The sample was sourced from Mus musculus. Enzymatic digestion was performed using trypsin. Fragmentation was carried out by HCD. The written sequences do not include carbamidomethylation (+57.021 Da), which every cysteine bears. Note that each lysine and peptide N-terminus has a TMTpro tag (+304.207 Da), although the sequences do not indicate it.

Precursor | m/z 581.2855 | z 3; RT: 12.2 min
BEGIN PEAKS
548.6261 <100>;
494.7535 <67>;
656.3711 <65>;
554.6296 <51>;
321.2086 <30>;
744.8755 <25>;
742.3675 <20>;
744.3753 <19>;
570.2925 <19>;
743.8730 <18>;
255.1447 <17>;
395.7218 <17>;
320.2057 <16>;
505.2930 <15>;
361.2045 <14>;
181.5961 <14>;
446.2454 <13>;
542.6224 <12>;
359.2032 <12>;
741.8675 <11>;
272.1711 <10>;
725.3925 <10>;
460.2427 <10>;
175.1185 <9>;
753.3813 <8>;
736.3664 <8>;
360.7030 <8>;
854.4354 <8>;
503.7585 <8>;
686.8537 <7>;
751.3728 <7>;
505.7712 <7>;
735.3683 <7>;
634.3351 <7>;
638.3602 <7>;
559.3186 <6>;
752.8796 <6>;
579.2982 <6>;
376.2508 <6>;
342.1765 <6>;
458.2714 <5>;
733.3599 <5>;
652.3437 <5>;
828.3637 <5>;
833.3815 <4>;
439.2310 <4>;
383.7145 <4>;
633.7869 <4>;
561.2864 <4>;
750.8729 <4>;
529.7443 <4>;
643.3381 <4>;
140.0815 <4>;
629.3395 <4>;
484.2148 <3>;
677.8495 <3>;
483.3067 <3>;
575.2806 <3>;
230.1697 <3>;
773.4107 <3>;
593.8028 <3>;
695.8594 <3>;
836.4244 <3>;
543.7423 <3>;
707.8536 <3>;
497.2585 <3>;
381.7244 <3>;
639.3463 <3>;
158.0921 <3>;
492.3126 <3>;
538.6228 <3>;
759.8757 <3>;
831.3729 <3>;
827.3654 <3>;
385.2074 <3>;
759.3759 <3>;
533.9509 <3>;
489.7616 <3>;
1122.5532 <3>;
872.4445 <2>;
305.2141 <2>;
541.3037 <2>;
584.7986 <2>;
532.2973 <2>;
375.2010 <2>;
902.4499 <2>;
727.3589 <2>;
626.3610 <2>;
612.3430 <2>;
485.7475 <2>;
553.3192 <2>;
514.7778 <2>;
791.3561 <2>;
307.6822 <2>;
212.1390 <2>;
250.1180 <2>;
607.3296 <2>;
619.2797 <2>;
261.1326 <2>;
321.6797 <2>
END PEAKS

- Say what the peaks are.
  y1 = 175.1185, y2 = 272.1711, y3 = 359.2032, y4 = 458.2714, y5 = 559.3186, y6 = 656.3711, y10^2 = 619.2797, b1 = 376.2508, b2 = 505.2930, b3 = 634.3351, b4^2 = 395.7218, b5^2 = 460.2427, b6^2 = 543.7423, y1-17 = 158.0921, y2-17 = 255.1447, y3-17 = 342.1765, y5-18 = 541.3037, y6-18 = 638.3602, y6-17 = 639.3463, y7-98 = 725.3925, y8-98 = 854.4354, y9-98^2 = 505.7712, y10-98^2 = 570.2925, b4-17 = 773.4107, b5-17 = 902.4499, b6-98^2 = 494.7535, b8-98^2 = 593.8028, b8-18^2 = 633.7869, b9-98^2 = 643.3381, b10-98^2 = 686.8537, p-98^3 = 548.6261, p-18^3 = 575.2806, int(PTVS) = 385.2074, intact tag = 305.2141

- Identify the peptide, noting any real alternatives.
  1) AEERES(ph)PTVSPR, probability 99%

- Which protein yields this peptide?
  Alpha-protein kinase 3 (Alpk3, Q924C5), residues 1160 to 1171.